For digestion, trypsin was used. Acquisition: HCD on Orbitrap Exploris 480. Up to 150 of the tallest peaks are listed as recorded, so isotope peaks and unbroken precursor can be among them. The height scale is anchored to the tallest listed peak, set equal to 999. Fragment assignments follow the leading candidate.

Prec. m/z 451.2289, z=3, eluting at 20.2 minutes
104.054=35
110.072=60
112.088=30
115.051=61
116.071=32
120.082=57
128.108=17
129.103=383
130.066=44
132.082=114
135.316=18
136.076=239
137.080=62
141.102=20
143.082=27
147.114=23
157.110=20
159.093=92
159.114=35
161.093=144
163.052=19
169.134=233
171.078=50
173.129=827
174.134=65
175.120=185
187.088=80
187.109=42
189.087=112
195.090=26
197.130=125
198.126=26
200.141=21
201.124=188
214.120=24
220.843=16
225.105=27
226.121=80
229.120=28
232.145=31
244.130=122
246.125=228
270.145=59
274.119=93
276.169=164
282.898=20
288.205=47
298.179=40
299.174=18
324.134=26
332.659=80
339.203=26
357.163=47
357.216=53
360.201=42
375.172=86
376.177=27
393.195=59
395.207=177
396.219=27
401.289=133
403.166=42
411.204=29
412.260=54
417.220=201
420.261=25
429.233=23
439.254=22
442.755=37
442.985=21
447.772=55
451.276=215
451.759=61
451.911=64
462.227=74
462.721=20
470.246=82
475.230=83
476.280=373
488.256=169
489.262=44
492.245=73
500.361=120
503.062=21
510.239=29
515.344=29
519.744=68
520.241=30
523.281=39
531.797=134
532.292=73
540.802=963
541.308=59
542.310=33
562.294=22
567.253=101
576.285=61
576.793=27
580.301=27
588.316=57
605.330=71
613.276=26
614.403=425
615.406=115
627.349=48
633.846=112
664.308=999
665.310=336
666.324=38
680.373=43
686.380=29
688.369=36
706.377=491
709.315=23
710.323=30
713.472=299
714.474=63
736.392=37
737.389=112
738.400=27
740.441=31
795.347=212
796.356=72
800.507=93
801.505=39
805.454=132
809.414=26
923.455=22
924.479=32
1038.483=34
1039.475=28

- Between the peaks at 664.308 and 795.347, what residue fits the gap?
  gap=131.039; residue=methionine (M); residue mass=131.040

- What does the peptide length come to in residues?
  12 residues long.

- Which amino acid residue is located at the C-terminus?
  Arginine (R)

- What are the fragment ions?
  * 104.05 = imm. M
* 112.09 = imm. R-NH3
* 136.08 = imm. Y
* 137.08 = imm. Y isotope
* 157.11 = y1-H2O
* 173.13 = a2
* 174.13 = a2 isotope
* 175.12 = y1
* 201.12 = b2
* 232.15 = y2
* 332.66 = y6++
* 357.22 = int IDK
* 375.17 = int DKM
* 376.18 = int DKM isotope
* 395.21 = y3
* 429.23 = b4
* 462.23 = y8++
* 470.25 = b9-H2O++
* 488.26 = int IDKM
* 489.26 = int IDKM isotope
* 510.24 = y4
* 519.74 = y9++
* 520.24 = y9++ isotope
* 567.25 = y5
* 576.29 = y10++
* 664.31 = y6
* 665.31 = y6 isotope
* 688.37 = b6
* 795.35 = y7
* 796.36 = y7 isotope
* 923.46 = y8
* 1038.48 = y9

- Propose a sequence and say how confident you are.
  SLIDKMPGDYGR
Match probability: 99%
Competing matches: none
Likely also present: TSVNVLLR [z=2] - b2 189.09, y2 288.21, y3 401.29, y4 500.36, y5 614.40, y6 713.47, y7 800.51